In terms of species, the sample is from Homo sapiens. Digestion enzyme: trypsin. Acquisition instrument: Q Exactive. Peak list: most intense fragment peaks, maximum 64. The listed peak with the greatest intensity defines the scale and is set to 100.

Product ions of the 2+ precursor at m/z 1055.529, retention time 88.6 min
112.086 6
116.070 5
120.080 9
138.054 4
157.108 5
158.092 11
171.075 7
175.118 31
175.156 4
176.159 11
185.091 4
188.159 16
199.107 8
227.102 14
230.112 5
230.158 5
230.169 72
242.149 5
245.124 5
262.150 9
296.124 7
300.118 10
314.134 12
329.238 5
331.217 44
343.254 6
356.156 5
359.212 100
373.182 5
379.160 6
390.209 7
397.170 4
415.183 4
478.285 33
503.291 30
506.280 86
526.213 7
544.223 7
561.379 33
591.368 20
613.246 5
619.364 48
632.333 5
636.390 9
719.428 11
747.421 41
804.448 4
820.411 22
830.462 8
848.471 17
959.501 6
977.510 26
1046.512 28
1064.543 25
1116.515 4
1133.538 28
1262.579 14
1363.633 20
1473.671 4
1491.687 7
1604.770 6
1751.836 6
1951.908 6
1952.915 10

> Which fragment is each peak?
ion	m/z
y1 +R	175.118
y2 +S	262.150
y3 +Q	390.209
y4 +L	503.291
y5 +E	632.333
y7 +ST	820.411
y9 +PE	1046.512
y10 +S	1133.538
y11 +E	1262.579
y12 +T	1363.633
y13 +Q	1491.687
y14 +L	1604.770
y15 +F	1751.836
b1 +(tmt)-E	359.212
b2 +F	506.280
b3 +L	619.364
b4 +Q	747.421
b5 +T	848.471
b6 +E	977.510
b7 +S	1064.543
y1-H2O	157.108
y1-NH3	158.092
y2-NH3	245.124
y3-NH3	373.182
y10-NH3	1116.515
y13-H2O	1473.671
b5-H2O	830.462
b6-H2O	959.501
a1	331.217
a2	478.285
a3	591.368
a4	719.428
internal SP	185.091
internal PE-CO	199.107
internal PE	227.102
internal QT	230.112
internal LQ	242.149
internal ESP-H2O	296.124
internal ESP	314.134
internal TESP	415.183
internal PESTE	544.223
R-NH3 immonium	112.086
F immonium	120.080
cleaved tag	230.169

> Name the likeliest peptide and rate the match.
* (tmt)-EFLQTESPESTELQSR - 0.99

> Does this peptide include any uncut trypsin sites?
Zero.

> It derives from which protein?
Nesprin-2 (SYNE2, Q8WXH0), residues 6619 to 6634.

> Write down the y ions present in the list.
y1, y2, y3, y4, y5, y7, y9, y10, y11, y12, y13, y14 and y15.